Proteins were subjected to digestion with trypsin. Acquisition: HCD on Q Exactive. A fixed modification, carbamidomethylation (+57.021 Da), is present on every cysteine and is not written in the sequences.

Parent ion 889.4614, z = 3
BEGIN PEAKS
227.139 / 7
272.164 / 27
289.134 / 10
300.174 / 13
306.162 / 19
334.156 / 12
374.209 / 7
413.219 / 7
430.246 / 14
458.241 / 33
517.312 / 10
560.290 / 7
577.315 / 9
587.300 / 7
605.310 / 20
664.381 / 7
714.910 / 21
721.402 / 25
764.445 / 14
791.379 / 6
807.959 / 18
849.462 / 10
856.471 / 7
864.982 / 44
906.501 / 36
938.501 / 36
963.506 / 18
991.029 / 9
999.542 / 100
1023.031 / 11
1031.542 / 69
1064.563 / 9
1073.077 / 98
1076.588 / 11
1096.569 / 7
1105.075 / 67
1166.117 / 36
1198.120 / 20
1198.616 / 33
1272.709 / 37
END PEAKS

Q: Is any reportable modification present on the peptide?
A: Yes. On the peptide: oxidation on M7.

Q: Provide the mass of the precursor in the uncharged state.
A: 2665.362 Da, the result of (m/z minus 1.00728) times 3.

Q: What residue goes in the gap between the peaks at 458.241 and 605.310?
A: The match is phenylalanine (F): gap 147.069, residue mass 147.068.

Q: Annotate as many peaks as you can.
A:
ion	m/z
y(18)-CH4SO^2	999.542
y(19)-CH4SO^2	1073.077
y(18)^2	1031.542
y(19)^2	1105.075
y(16)^2	864.982
y(12)	1272.709
y(17)^2	938.501
y(20)-CH4SO^2	1166.117
y(17)-CH4SO^2	906.501
y(20)^2 iso1	1198.616
b(4)	458.241
b(3)	272.164
y(7)	721.402
y(13)^2	714.910
b(5)	605.310
y(20)^2	1198.120
internal WF-CO	306.162
y(15)^2	807.959
y(9)	963.506
a(4)	430.246
y(14)^2	764.445
internal LW	300.174
internal WF	334.156
y(18)-NH3^2	1023.031
y(10)	1076.588
y(8)	849.462
y(5)	517.312
a(5)	577.315
y(6)	664.381
y(19)-NH3^2	1096.569
b(5)-H2O	587.300
y(16)-NH3^2	856.471
internal LNQG	413.219

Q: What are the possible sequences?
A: TGLWFWM(ox)NSVRPVLNQGFGATIR
Confidence: 99%

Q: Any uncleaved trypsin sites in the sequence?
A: Zero.

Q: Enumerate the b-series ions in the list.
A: b3, b4 and b5.